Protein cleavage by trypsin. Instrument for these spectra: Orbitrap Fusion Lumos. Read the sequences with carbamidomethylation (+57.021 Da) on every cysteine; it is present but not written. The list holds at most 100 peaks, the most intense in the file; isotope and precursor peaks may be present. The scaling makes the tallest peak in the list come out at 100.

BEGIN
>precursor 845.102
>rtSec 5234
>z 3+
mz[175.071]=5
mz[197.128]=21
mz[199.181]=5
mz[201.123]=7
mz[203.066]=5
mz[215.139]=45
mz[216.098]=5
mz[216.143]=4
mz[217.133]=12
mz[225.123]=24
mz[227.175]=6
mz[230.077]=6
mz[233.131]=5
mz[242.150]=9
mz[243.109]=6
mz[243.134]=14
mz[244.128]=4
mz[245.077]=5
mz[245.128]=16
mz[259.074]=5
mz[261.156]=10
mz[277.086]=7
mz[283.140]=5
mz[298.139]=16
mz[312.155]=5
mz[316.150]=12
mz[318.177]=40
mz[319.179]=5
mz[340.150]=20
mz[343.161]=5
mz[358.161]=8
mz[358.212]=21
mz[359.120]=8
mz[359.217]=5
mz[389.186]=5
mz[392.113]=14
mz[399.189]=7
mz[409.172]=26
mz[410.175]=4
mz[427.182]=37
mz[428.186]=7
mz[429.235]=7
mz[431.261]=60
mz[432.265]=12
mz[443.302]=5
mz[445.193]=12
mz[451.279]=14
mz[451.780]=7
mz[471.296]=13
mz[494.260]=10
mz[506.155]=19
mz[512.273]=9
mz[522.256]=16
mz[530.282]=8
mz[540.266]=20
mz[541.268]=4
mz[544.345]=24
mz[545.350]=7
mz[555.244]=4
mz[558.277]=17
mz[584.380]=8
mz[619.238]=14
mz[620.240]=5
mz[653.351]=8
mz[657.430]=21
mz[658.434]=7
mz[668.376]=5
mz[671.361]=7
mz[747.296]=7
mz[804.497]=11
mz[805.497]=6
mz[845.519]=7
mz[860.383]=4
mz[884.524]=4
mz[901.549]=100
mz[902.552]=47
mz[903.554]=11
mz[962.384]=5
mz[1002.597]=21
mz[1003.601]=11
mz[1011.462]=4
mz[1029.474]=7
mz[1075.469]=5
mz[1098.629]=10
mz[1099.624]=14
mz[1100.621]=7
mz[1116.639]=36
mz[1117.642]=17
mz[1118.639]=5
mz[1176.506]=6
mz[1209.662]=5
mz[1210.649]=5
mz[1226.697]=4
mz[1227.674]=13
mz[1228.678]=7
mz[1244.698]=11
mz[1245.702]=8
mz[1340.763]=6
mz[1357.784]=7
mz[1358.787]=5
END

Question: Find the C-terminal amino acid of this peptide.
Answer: That is lysine (K).

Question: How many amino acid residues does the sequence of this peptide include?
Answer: The peptide is 22 residues long.

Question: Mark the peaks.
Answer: 901.549 y8, 431.261 y4, 902.552 y8 isotope, 215.139 a2, 318.177 y3, 427.182 b4-H2O, 1116.639 y10, 544.345 y5, 225.123 b2-H2O, 358.212 internal-PFL, 657.430 y6, 1002.597 y9, 540.266 b5-H2O, 340.150 b3-H2O, 506.155 internal-NDEM(+15.99), 558.277 b5, 1117.642 y10 isotope, 245.128 internal-PF, 298.139 internal-LDS-H2O, 243.134 b2, 451.279 y8(2+), 1099.624 y10-NH3, 392.113 internal-DEM(+15.99), 1227.674 y11-NH3, 471.296 internal-PFLI, 217.133 internal-PF-CO, 432.265 y4 isotope, 445.193 b4, 316.150 internal-LDS, 804.497 y7, 1244.698 y11, 903.554 y8 2nd isotope, 1003.601 y9 isotope, 261.156 y2, 1098.629 y10-H2O, 242.150 internal-LQ, 530.282 a5, 358.161 b3, 1245.702 y11 isotope, 653.351 b6-H2O, 584.380 internal-PFLIL, 359.120 internal-NDE, 1228.678 y11-NH3 isotope, 201.123 internal-SL, 1100.621 y10-NH3 isotope, 451.780 y8(2+) isotope, 658.434 y6 isotope, 1357.784 y12, 429.235 internal-LDSL, 545.350 y5 isotope, 428.186 b4-H2O isotope, 671.361 b6, 1029.474 b9, 277.086 internal-EM(+15.99), 805.497 y7 isotope, 1176.506 b10, 230.077 internal-ND, 1340.763 y12-NH3, 243.109 internal-QN, 227.175 internal-LL, 1118.639 y10 2nd isotope, 389.186 internal-M(+15.99)LQ, 1358.787 y12 isotope, 216.098 internal-NT, 259.074 internal-EM(+15.99)-H2O, 203.066 internal-DS, 245.077 internal-DE, 175.071 internal-DS-CO, 359.217 internal-PFL isotope, 319.179 y3 isotope, 343.161 internal-LND, 199.181 internal-LL-CO, 541.268 b5-H2O isotope, 1011.462 b9-H2O, 1226.697 y11-H2O, 216.143 a2 isotope, 244.128 y2-NH3, 884.524 y8-NH3

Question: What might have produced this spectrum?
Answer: ELDSLLNDEM(+15.99)LQNTPFLILGNK
ID confidence: 99%

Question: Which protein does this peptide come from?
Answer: GTP-binding protein (EHI_031410, C4M4L8), residues 109 to 130 (other genes whose proteins hold it: 1).

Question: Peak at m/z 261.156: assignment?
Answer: The ion at m/z 261.156 is y2, corresponding to the last 2 residues (NK), charge 1+.

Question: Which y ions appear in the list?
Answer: y2, y3, y4, y5, y6, y7, y8, y9, y10, y11 and y12.